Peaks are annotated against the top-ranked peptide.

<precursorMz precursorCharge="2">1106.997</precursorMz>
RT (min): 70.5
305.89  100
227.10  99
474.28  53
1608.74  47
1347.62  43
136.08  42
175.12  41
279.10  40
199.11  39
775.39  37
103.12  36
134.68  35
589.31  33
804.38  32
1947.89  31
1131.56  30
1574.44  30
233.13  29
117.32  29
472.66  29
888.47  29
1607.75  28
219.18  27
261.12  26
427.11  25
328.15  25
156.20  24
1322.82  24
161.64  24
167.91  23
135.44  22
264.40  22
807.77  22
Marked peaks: y(1) +R = 175.12 | y(3) +WL = 474.28 | y(4) +D = 589.31 | y(5) +W = 775.39 | y(6) +L = 888.47 | y(8) +QD = 1131.56 | y(10) +SE = 1347.62 | y(12) +PY = 1607.75 | y(12)++ = 804.38 | b(2) +YD = 279.10 | int. TPE = 328.15 | Imm-Y = 136.08 | y(12) iso1 = 1608.74
Interpretation: YDTPEPYSEQDLWDWLR 99%
Modified residues: none
Monoisotopic mass: 2211.9749 Da
Backbone bonds with an ion: 9 of 16
Taxon: Homo sapiens

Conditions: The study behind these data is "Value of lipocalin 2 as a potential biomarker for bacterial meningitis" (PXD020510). Taxon: Homo sapiens. The sample was digested using trypsin. MS instrument: Q Exactive HF.